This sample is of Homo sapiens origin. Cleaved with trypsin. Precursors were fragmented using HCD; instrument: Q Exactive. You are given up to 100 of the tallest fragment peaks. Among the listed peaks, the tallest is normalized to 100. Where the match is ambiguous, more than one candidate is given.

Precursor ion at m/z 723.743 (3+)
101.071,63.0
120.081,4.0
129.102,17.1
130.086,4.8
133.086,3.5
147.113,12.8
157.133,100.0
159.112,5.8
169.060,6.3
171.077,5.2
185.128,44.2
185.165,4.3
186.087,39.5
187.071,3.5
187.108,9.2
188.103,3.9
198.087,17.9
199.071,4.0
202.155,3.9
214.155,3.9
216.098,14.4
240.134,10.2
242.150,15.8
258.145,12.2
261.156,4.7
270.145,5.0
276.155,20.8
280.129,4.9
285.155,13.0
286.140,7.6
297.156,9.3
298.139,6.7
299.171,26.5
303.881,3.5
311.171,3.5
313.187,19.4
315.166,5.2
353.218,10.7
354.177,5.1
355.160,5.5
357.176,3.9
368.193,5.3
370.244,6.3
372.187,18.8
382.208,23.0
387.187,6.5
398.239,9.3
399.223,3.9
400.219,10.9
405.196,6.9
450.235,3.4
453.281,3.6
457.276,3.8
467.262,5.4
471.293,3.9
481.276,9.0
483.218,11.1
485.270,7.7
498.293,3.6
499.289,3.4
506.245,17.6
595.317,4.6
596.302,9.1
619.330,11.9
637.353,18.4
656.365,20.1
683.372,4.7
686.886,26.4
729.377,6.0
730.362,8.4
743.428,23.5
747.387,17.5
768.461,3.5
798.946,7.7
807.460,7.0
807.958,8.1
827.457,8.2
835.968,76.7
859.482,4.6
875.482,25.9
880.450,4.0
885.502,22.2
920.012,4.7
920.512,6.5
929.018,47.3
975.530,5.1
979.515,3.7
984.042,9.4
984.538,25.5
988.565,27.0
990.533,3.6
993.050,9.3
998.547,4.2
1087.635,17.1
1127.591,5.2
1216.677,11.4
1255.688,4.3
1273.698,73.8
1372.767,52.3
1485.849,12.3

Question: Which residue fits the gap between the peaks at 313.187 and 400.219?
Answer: The peaks are 87.032 apart, matching serine (S) with residue mass 87.032.

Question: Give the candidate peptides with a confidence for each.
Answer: ALQSVGQIVGEVLKQLTEEK (secure, 99%)

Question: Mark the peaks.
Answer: {"101.071": "imm. Q", "129.102": "y1-H2O", "130.086": "y1-NH3", "147.113": "y1", "157.133": "a2", "159.112": "int SV-CO", "169.060": "int GE-H2O", "185.128": "b2", "186.087": "int GQ", "187.071": "int GE", "187.108": "int SV", "188.103": "int QS-CO", "198.087": "int QS-H2O", "214.155": "int LQ-CO", "216.098": "int QS", "242.150": "int LQ", "258.145": "y2-H2O", "276.155": "y2", "285.155": "int VGQ", "286.140": "int VGE", "297.156": "int QSV-H2O", "299.171": "int GQI", "313.187": "b3", "315.166": "int QSV", "370.244": "int LKQ", "372.187": "int QSVG", "382.208": "b4-H2O", "387.187": "y3-H2O", "398.239": "int VGQI", "399.223": "int IVGE", "400.219": "b4", "405.196": "y3", "471.293": "a5", "481.276": "b5-H2O", "499.289": "b5", "506.245": "y4", "619.330": "y5", "637.353": "y11 2+", "686.886": "y12 2+", "729.377": "y6-H2O", "730.362": "y6-NH3", "743.428": "y13 2+", "747.387": "y6", "798.946": "y14-NH3 2+", "807.460": "y14 2+", "807.958": "y14 2+ iso1", "827.457": "y15-NH3 2+", "835.968": "y15 2+", "875.482": "y7", "885.502": "y16 2+", "920.012": "y17-H2O 2+", "920.512": "y17-NH3 2+", "929.018": "y17 2+", "984.042": "y18-H2O 2+", "984.538": "y18-NH3 2+", "988.565": "y8", "993.050": "y18 2+", "1087.635": "y9", "1216.677": "y10", "1255.688": "y11-H2O", "1273.698": "y11", "1372.767": "y12", "1485.849": "y13"}

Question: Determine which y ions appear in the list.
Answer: y1, y2, y3, y4, y5, y6, y7, y8, y9, y10, y11, y12, y13, y14, y15, y16, y17 and y18.

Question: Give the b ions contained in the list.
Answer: b2, b3, b4 and b5.

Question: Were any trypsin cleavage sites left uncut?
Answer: Count: 1. Location: after K14.